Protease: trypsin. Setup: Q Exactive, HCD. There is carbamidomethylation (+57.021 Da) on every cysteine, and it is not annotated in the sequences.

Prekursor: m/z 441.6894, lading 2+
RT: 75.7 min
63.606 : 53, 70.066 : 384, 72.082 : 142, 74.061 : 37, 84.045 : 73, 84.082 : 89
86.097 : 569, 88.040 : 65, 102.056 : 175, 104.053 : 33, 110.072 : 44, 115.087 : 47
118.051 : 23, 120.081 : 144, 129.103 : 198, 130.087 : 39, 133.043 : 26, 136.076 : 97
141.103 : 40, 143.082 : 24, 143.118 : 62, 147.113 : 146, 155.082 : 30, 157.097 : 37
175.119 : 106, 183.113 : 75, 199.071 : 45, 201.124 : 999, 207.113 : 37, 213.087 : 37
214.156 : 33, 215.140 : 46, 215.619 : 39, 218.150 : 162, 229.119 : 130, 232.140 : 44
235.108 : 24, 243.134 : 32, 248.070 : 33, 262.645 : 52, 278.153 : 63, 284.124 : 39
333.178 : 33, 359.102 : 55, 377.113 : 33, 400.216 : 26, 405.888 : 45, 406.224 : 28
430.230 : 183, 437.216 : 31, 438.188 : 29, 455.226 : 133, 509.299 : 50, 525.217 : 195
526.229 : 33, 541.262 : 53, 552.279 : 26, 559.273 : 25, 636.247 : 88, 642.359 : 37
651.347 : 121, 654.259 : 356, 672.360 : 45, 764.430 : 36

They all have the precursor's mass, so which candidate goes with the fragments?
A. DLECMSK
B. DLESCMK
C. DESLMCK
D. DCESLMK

Option B. Ion matches (b and y): 4 for A, 6 for B, 2 for C and 2 for D.

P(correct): 99%
Annotated peaks:
mz,ion
147.113,y1
278.153,y2
438.188,y3
525.217,y4
654.259,y5
229.119,b2
129.103,y1-H2O
130.087,y1-NH3
636.247,y5-H2O
88.040,a1
201.124,a2
215.140,int(LE-CO)
243.134,int(LE)
248.070,int(SC)
359.102,int(ESC-H2O)
377.113,int(ESC)
84.045,Imm-E-H2O
84.082,Imm-K-NH3
86.097,Imm-L/I
102.056,Imm-E
104.053,Imm-M
133.043,Imm-C(cam)